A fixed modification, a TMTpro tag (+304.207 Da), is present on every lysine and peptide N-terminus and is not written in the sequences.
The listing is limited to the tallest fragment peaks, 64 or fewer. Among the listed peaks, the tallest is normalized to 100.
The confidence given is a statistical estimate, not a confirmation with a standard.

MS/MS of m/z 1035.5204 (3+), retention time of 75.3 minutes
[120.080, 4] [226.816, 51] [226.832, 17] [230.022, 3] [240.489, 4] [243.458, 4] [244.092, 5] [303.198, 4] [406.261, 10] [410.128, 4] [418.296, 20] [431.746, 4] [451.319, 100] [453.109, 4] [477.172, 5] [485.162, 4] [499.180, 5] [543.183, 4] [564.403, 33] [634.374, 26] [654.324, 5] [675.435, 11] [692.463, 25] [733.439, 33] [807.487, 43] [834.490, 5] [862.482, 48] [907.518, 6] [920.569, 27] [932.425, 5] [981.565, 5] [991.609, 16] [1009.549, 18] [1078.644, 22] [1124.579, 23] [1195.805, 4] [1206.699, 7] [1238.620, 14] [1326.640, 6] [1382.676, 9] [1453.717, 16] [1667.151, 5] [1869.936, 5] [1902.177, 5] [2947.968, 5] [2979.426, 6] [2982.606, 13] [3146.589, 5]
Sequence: ISEVEFDNSGAGDDGTQSALDQIK
Chance of being right: 0.99
Modified residues: only the fixed ones | Chemical formula: C119[13C]14H212N30[15N]4O50 | Calculated mass: 3103.5443 Da | Mass error: -1.6 ppm | Bond coverage: 17 of 23 | Order taken from the database: S2-E3, S9-G10, G12-T16
Interpreted peaks: imm F (120.08) | internal DQ (244.09) | b1 (418.30) | y1 (451.32) | y2 (564.40) | b3 (634.37) | y3-NH3 (675.44) | y3 (692.46) | b4 (733.44) | y4 (807.49) | a5 (834.49) | b5 (862.48) | y5 (920.57) | y6 (991.61) | b6 (1009.55) | y7 (1078.64) | b7 (1124.58) | y8 (1206.70) | b8 (1238.62) | b10 (1382.68) | b11 (1453.72)

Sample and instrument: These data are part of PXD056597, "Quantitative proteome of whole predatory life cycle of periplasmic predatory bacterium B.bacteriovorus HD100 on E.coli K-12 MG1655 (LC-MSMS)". Sample source (organism): Bdellovibrio bacteriovorus HD100. Cell pellets boiled in SDS/DTT, SP3 cleanup, trypsin digestion, TMTpro 18-plex labelling with pooled reference, high-pH reversed-phase prefractionation into 9 pools, nano-LC C18 DDA on Orbitrap with HCD. Sample conditions: strain: HD100 and K-12 MG1655; material: cell pellet; genotype: wild type; medium: Ca/HEPES buffer. Peptides were generated by digestion with trypsin. Which instrument? Orbitrap Fusion Lumos.